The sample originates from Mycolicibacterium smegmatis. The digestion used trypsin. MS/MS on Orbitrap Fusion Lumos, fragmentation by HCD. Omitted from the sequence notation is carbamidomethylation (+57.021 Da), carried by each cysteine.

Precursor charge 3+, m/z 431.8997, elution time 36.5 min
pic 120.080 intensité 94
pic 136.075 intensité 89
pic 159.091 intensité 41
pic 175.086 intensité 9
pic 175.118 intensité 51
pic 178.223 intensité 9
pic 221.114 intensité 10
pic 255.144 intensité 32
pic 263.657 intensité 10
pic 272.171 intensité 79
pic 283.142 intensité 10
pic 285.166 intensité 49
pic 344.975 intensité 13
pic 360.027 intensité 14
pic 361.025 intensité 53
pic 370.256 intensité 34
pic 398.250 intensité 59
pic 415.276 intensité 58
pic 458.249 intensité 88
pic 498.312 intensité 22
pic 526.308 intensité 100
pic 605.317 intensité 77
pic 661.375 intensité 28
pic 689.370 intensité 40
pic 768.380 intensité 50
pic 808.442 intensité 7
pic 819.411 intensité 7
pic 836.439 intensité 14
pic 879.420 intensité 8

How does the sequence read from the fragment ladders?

Precursor at m/z 431.8997 and 3+, hence neutral mass 1292.677 Da.

y ions read from the C-terminal end; the starting point is water plus a proton (19.018):
y1 175.118: +156.100 = R
y2 272.171: +97.053 = P
y3 458.249: +186.078 = W
y4 605.317: +147.068 = F
y5 768.380: +163.063 = Y
Delta (MH+ - last y): 525.30 = a gap that this step does not resolve

b ladder, read from the N-terminal end, beginning with a proton (1.007):
b2 285.166: +284.159 = possibly Q + R
b3 398.250: +113.084 = L/I
b4 526.308: +128.058 = Q
b5 689.370: +163.062 = Y
b6 836.439: +147.069 = F
Delta mass, final b ion to full peptide (MH+ minus water): 439.23 = a gap that this step does not resolve

Sequence with mass gaps: [284.159 Da]LQYFWPR. L stands for leucine or isoleucine, which have the same mass.

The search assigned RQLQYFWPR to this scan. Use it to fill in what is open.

284.159: RQ, 284.160 by calculation
The whole peptide comes to 1292.678 Da, against 1292.677 measured.

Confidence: 99%
Peak annotations:
120.080,imm(F)
136.075,imm(Y)
159.091,imm(W)
175.118,y(1)+
221.114,y(3)-NH3++
255.144,y(2)-NH3+
263.657,b(4)++
272.171,y(2)+
285.166,b(2)+
370.256,a(3)+
398.250,b(3)+
458.249,y(3)+
498.312,a(4)+
526.308,b(4)+
605.317,y(4)+
661.375,a(5)+
689.370,b(5)+
768.380,y(5)+
808.442,a(6)+
819.411,b(6)-NH3+
836.439,b(6)+